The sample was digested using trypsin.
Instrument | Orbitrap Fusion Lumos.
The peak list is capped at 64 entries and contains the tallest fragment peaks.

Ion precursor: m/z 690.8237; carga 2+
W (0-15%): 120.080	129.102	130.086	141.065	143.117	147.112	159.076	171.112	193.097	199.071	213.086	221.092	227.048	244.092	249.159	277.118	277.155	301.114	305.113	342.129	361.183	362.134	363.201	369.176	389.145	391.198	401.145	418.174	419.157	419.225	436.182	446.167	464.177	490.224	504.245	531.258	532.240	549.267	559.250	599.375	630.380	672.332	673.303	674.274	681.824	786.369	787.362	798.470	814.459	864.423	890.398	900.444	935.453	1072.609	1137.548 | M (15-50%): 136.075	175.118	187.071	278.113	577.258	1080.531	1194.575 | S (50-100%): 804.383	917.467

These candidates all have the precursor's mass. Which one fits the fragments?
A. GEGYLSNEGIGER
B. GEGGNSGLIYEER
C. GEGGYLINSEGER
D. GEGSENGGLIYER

C.

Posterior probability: 0.99
Explained peaks:
  175.118 y1
  361.183 y3
  490.224 y4
  917.467 y8
  1080.531 y9
  1137.548 y10
  1194.575 y11
  187.071 b2
  244.092 b3
  301.114 b4
  464.177 b5
  577.258 b6
  804.383 b8
  674.274 y6-NH3
  900.444 y8-NH3
  446.167 b5-H2O
  559.250 b6-H2O
  672.332 b7-H2O
  786.369 b8-H2O
  787.362 b8-NH3
  159.076 a2
  436.182 a5
  549.267 a6
  193.097 internal GY-CO
  221.092 internal GY
  249.159 internal YL-CO
  277.155 internal YL
  278.113 internal GGY
  391.198 internal GGYL
  136.075 imm Y